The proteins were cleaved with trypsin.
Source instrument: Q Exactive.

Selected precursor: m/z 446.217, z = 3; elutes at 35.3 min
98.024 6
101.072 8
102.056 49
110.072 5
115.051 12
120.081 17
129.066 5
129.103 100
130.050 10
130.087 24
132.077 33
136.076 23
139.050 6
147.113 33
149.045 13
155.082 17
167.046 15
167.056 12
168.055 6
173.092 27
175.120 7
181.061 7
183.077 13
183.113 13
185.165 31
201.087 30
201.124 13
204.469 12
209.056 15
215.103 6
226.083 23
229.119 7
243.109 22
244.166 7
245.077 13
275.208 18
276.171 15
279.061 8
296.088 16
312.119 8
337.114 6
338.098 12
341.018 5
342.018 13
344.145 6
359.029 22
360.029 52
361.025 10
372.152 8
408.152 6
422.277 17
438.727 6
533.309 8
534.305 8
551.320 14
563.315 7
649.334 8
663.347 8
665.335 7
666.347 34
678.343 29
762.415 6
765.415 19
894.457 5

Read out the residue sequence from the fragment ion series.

The precursor appears at m/z 446.217 with charge 3+; its neutral mass is 1335.629 Da.

From the C-terminus, the y series, with water plus one proton (19.018) as its origin:
y1 147.113: +128.095 = K
y2 275.208: +128.095 = K
y3 422.277: +147.069 = F
y4 551.320: +129.043 = E
y5 666.347: +115.027 = D
y6 765.415: +99.068 = V
y7 894.457: +129.042 = E
The whole peptide (MH+) lies 442.18 above the last y ion, matching a stretch that the mass alone does not identify

The b ladder begins at 1.007 (a proton) and is read from the N-terminus:
b2 243.109: +242.102 = a mass that would fit N + Q
b3 372.152: +129.043 = E

Given the precursor mass, the b ion at 372.152 and the y ion at 894.457 break bonds that are 71.03 apart: A

Reading, N- to C-terminus: <gap 242.102>EAEVDEFKK (unresolved stretches are given as masses).

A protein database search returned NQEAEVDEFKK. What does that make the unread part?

242.102 Da is NQ, whose residues add up to 242.102.
Peptide mass: 1335.631 Da (calculated).

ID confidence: 99%
Peak identities:
Imm-Q 101.072
Imm-E 102.056
Imm-F 120.081
y1-H2O 129.103
y1-NH3 130.087
y1 147.113
b2-NH3 226.083
b2 243.109
y2 275.208
internal EVD 344.145
b3 372.152
y3 422.277
y7-H2O++ 438.727
y4-H2O 533.309
y4 551.320
y5 666.347
y6 765.415
y7 894.457